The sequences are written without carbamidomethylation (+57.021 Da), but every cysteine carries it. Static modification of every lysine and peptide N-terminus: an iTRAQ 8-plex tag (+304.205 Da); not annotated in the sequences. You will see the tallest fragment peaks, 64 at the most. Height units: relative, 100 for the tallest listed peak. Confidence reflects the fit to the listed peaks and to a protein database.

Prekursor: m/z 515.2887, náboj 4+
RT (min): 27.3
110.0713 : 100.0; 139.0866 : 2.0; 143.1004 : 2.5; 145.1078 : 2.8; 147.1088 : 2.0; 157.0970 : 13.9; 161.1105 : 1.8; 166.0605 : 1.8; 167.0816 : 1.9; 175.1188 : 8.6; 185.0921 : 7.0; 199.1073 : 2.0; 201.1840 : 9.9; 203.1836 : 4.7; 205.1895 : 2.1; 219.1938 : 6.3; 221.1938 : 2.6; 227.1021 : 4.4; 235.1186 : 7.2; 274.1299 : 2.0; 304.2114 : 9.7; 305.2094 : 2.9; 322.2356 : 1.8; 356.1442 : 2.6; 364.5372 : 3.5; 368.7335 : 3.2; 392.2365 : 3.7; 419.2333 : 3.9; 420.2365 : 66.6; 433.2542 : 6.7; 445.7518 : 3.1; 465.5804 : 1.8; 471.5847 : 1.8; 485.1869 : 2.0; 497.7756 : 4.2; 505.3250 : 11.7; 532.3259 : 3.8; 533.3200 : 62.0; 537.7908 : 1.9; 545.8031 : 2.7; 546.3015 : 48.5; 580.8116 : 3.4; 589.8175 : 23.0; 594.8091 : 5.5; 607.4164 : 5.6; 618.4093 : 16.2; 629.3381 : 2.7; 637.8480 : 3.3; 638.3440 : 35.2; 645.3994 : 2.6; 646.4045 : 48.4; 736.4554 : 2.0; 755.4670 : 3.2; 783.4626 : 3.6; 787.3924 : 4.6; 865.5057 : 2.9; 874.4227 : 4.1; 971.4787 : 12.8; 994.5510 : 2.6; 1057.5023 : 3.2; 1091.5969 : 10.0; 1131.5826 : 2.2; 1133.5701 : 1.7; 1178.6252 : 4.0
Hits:
#1 DLLHPSPEEEKR (prob. 0.99)
Mods: only the fixed ones | Calculated monoisotopic mass: 2057.1367 Da | Share of listed intensity explained: 85% | Neutral mass: 2057.126 Da | Order taken from the database: none
Assigned peaks:
110.0713 : 100.0 imm. H; 139.0866 : 2.0 ?; 143.1004 : 2.5 ?; 145.1078 : 2.8 ?; 147.1088 : 2.0 ?; 157.0970 : 13.9 internal PS-CO; 161.1105 : 1.8 ?; 166.0605 : 1.8 ?; 167.0816 : 1.9 internal PS-H2O; 175.1188 : 8.6 y1; 185.0921 : 7.0 internal PS; 199.1073 : 2.0 internal PE-CO; 201.1840 : 9.9 ?; 203.1836 : 4.7 ?; 205.1895 : 2.1 ?; 219.1938 : 6.3 ?; 221.1938 : 2.6 ?; 227.1021 : 4.4 internal PE; 235.1186 : 7.2 internal HP; 274.1299 : 2.0 ?; 304.2114 : 9.7 y2²⁺; 305.2094 : 2.9 intact tag; 322.2356 : 1.8 ?; 356.1442 : 2.6 internal PEE; 364.5372 : 3.5 y6³⁺; 368.7335 : 3.2 y3²⁺; 392.2365 : 3.7 b4²⁺; 419.2333 : 3.9 ?; 420.2365 : 66.6 b1; 433.2542 : 6.7 y4²⁺; 445.7518 : 3.1 ?; 465.5804 : 1.8 ?; 471.5847 : 1.8 y9³⁺; 485.1869 : 2.0 internal PEEE; 497.7756 : 4.2 y5²⁺; 505.3250 : 11.7 a2; 532.3259 : 3.8 ?; 533.3200 : 62.0 b2; 537.7908 : 1.9 y6-NH3²⁺; 545.8031 : 2.7 ?; 546.3015 : 48.5 y6²⁺; 580.8116 : 3.4 y7-H2O²⁺; 589.8175 : 23.0 y7²⁺; 594.8091 : 5.5 ?; 607.4164 : 5.6 y2; 618.4093 : 16.2 a3; 629.3381 : 2.7 y8-H2O²⁺; 637.8480 : 3.3 ?; 638.3440 : 35.2 y8²⁺; 645.3994 : 2.6 ?; 646.4045 : 48.4 b3; 736.4554 : 2.0 y3; 755.4670 : 3.2 a4; 783.4626 : 3.6 b4; 787.3924 : 4.6 ?; 865.5057 : 2.9 y4; 874.4227 : 4.1 ?; 971.4787 : 12.8 ?; 994.5510 : 2.6 y5; 1057.5023 : 3.2 ?; 1091.5969 : 10.0 y6; 1131.5826 : 2.2 ?; 1133.5701 : 1.7 ?; 1178.6252 : 4.0 y7

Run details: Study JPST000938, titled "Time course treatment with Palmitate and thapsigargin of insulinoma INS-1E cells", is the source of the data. Origin (species): Rattus rattus. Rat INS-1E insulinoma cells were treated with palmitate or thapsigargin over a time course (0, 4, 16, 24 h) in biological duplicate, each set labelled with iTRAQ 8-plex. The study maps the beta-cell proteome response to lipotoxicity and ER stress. Sample details: material: INS-1E insulinoma cells; strain: INS-1E. Protein digestion was performed with trypsin. The instrument in this experiment was LTQ Orbitrap Velos; ions were fragmented by HCD.